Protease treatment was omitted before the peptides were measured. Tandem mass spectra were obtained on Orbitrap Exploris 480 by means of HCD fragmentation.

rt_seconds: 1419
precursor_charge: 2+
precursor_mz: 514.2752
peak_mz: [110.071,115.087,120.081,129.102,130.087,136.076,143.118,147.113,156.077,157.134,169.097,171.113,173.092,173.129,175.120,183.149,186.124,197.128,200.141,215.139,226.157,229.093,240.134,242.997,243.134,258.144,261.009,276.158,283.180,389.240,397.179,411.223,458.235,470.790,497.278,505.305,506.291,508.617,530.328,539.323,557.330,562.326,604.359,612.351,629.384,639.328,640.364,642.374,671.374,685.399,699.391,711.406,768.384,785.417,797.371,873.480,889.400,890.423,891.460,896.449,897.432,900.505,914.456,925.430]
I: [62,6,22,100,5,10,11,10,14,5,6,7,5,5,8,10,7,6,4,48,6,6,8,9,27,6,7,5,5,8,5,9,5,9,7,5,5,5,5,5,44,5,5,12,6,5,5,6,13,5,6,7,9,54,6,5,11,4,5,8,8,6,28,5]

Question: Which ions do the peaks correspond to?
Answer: {"129.102": "y1-H2O", "130.087": "y1-NH3", "147.113": "y1", "215.139": "a2", "243.134": "b2", "258.144": "y2-H2O", "276.158": "y2", "389.240": "y3", "411.223": "int(PALE)", "539.323": "y5-H2O", "557.330": "y5", "671.374": "y6", "768.384": "y7-NH3", "785.417": "y7", "896.449": "y8-H2O", "897.432": "y8-NH3", "914.456": "y8"}

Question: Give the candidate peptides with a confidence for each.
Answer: LENNPALEK
Reliability: very high
Not ruled out: none found

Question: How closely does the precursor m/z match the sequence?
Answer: Theoretical m/z 514.2746; mass error +1.2 ppm.

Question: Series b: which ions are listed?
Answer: b2.